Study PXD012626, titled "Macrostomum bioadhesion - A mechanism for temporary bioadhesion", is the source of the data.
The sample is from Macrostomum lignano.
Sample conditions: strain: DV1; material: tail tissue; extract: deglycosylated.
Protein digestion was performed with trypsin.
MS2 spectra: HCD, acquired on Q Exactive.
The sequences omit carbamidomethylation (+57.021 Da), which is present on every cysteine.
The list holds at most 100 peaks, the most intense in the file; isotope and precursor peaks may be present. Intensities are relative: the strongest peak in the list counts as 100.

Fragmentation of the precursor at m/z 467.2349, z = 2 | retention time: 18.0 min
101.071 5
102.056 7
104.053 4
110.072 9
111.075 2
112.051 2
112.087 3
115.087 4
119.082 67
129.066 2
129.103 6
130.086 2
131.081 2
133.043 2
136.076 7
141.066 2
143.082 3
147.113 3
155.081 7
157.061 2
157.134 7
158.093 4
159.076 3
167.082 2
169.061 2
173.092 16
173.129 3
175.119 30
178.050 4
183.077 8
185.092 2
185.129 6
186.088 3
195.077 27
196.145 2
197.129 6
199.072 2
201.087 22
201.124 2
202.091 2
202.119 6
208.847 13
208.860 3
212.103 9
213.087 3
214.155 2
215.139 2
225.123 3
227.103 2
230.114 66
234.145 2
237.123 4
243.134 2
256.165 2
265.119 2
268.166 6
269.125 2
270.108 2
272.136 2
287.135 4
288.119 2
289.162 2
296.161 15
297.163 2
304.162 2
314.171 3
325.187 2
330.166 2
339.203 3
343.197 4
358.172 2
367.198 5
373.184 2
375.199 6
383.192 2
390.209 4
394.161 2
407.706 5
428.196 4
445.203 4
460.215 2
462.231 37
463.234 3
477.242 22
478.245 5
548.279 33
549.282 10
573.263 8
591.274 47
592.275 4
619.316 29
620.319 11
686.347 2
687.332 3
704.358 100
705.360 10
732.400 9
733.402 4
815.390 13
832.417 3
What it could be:
  TQLESAER (prob. 0.99)
Modified residues: none
Formula: C37H64N12O16
Monoisotopic mass: 932.4563 Da
Explained intensity: 54%
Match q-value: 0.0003
Measured neutral mass: 932.455 Da
Residues whose order the peaks leave open: none
Annotated peaks: {"704.358": "y(6)", "230.114": "b(2)", "591.274": "y(5)", "462.231": "y(4)", "175.119": "y(1)", "201.087": "int AE", "173.092": "int AE-CO", "815.390": "y(7)-NH3", "705.360": "y(6)+i", "212.103": "b(2)-H2O", "573.263": "y(5)-H2O", "183.077": "int AE-H2O", "102.056": "immonium E", "202.119": "a(2)", "375.199": "y(3)", "407.706": "y(7)-H2O^2", "101.071": "immonium Q", "158.093": "y(1)-NH3", "287.135": "y(2)-NH3", "592.275": "y(5)+i", "343.197": "b(3)", "445.203": "y(4)-NH3", "112.087": "immonium R-NH3", "687.332": "y(6)-NH3", "463.234": "y(4)+i", "159.076": "int SA", "213.087": "b(2)-NH3", "832.417": "y(7)", "225.123": "int LE-H2O", "243.134": "int LE", "304.162": "y(2)", "358.172": "y(3)-NH3", "141.066": "int SA-H2O", "325.187": "b(3)-H2O", "202.091": "int AE+i", "215.139": "int LE-CO", "686.347": "y(6)-H2O", "288.119": "int ESA", "330.166": "int LES", "131.081": "int SA-CO", "270.108": "int ESA-H2O"}